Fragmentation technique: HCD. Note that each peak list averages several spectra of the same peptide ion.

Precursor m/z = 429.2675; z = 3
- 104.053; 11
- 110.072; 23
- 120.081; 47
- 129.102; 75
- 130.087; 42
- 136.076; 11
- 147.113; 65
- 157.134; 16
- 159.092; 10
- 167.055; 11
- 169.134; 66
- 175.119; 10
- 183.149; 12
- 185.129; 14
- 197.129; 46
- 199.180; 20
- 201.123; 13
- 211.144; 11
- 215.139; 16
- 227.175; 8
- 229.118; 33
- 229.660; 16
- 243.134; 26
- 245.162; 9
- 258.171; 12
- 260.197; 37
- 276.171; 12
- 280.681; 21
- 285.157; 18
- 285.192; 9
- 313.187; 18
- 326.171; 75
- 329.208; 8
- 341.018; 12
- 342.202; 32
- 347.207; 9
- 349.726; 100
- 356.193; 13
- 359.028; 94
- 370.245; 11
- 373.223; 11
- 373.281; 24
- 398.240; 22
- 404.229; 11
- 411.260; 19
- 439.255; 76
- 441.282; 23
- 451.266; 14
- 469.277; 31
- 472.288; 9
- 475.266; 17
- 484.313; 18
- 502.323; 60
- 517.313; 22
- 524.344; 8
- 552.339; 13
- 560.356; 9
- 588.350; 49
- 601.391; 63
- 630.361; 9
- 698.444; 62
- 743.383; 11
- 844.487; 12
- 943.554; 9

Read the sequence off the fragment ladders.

From precursor m/z 429.2675 and charge 3+, the neutral mass comes to 1284.781 Da.

Series: y; read from: C-terminus; start: water plus a proton (19.018):
y1 147.113: +128.095 = K
y2 260.197: +113.084 = L/I
y3 373.281: +113.084 = L/I
y4 502.323: +129.042 = E
y5 601.391: +99.068 = V
y6 698.444: +97.053 = P
From: last y ion; to: whole peptide (MH+); difference: 587.34 = an unread stretch

b ions read from the N-terminal end; the starting point is a proton (1.007):
b2 276.171: +275.164 = a gap that may be F + K (this step gives no order)
b3 347.207: +71.036 = A
b5 517.313: +170.106 = a gap that may be A + V, or G + L/I (this step gives no order)
b6 588.350: +71.037 = A

Sequence with mass gaps: <275.164>A<170.106>APVELLK. L = Leu or Ile.

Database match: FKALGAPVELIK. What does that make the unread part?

275.164 Da is FK, whose residues add up to 275.163.
170.106 Da is LG, whose residues add up to 170.106.
Peptide mass: 1284.781 Da (calculated).

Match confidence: 99%
Fragment annotation:
- imm(F), 120.081
- y1-H2O, 129.102
- y1-NH3, 130.087
- y1, 147.113
- y2, 260.197
- b2, 276.171
- int ALGA, 313.187
- int PVE, 326.171
- int VEL, 342.202
- b3, 347.207
- y6++, 349.726
- int KALG, 370.245
- y3, 373.281
- int PVEL, 439.255
- y4-H2O, 484.313
- y4, 502.323
- b5, 517.313
- int PVELI, 552.339
- a6, 560.356
- b6, 588.350
- y5, 601.391
- y6, 698.444